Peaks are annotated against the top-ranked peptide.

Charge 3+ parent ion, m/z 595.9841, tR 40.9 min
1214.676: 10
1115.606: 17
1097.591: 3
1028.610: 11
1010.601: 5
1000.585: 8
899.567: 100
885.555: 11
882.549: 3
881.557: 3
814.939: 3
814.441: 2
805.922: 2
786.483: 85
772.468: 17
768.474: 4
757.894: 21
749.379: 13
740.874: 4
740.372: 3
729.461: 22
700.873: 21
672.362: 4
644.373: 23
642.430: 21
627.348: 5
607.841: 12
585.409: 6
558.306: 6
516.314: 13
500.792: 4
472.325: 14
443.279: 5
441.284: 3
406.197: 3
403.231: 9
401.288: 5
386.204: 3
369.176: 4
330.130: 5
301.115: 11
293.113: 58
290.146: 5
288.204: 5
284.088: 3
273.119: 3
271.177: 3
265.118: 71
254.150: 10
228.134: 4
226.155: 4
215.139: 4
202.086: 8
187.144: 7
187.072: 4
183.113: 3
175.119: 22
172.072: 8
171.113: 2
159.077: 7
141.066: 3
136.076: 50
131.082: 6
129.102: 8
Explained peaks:
- y5, 644.37
- y1, 175.12
- y13(2+), 757.89
- y12(2+), 700.87
- y6, 772.47
- y9, 1115.61
- y4, 516.31
- y13-NH3(2+), 749.38
- y10(2+), 607.84
- int NGE, 301.12
- y7, 885.56
- y10, 1214.68
- b3-H2O, 254.15
- y3, 403.23
- y8, 1000.59
- b2, 159.08
- y9(2+), 558.31
- a2, 131.08
- y2, 290.15
- y5-NH3, 627.35
- int VDD, 330.13
- y7(2+), 443.28
- y11(2+), 672.36
- y8(2+), 500.79
- b4-NH3, 369.18
- b4, 386.20
- b2-H2O, 141.07
- y14(2+) M+1, 814.94
- y9-H2O, 1097.59
- y2-NH3, 273.12
- y14(2+), 814.44
- y14-NH3(2+), 805.92
ID: GTINGEVDDLKQLLDR (confidence 0.99)
PTMs: none
Calculated monoisotopic mass: 1784.9268 Da
Bonds covered: 14 of 15
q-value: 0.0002
Observed mass: 1784.930 Da
Order not fixed by the main ion series: G1-T2
Further peaks fit a co-eluting peptide: YELGSGLAILR, charge 2, m/z 596.34; its peaks: y2 288.20, b2 293.11, y3 401.29, b3 406.20, y4 472.33, y5 585.41, y6 642.43, y7 729.46, y8 786.48, y9 899.57, y10 1028.61

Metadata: The origin of the sample is Sus scrofa domesticus. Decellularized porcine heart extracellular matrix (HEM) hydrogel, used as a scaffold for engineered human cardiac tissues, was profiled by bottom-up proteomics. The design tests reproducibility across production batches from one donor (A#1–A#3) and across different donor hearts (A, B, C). Recorded for this sample: material: decellularized heart extracellular matrix hydrogel. The proteins underwent trypsin digestion. Instrument = Q Exactive HF; fragmentation = HCD.